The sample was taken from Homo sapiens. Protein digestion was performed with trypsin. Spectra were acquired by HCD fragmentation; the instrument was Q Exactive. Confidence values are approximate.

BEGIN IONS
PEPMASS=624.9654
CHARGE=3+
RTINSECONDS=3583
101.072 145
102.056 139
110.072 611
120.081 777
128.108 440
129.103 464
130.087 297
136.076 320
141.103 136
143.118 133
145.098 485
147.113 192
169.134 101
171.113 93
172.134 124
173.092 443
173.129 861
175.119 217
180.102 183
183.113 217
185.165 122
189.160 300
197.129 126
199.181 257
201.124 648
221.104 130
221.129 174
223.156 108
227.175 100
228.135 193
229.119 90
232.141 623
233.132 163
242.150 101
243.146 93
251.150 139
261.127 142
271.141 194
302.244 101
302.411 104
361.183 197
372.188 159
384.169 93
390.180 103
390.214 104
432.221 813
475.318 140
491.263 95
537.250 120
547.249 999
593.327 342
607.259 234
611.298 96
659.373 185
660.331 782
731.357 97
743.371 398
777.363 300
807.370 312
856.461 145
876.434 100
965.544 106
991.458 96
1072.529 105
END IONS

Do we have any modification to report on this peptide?
Yes. Present: a diglycine remnant of ubiquitin on K4, oxidation on M5 and oxidation on M9.

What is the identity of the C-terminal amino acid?
R, arginine.

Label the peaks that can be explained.
175.12 → y1
232.14 → y2
361.18 → y3
432.22 → y4
547.25 → y5
660.33 → y6
807.37 → y7
201.12 → b2
743.37 → y7-CH4SO
1072.53 → y10-CH4SO
183.11 → b2-H2O
173.13 → a2
491.26 → internal-TFK[+114.0429]
537.25 → internal-FK[+114.0429]M[+15.9949]
102.06 → imm. E
120.08 → imm. F

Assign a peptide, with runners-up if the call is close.
VTFK[+114.0429]M[+15.9949]SEIM[+15.9949]IDAEGR
Probability correct: 99%

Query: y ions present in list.
y1, y2, y3, y4, y5, y6 and y7.

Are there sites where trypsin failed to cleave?
No, none.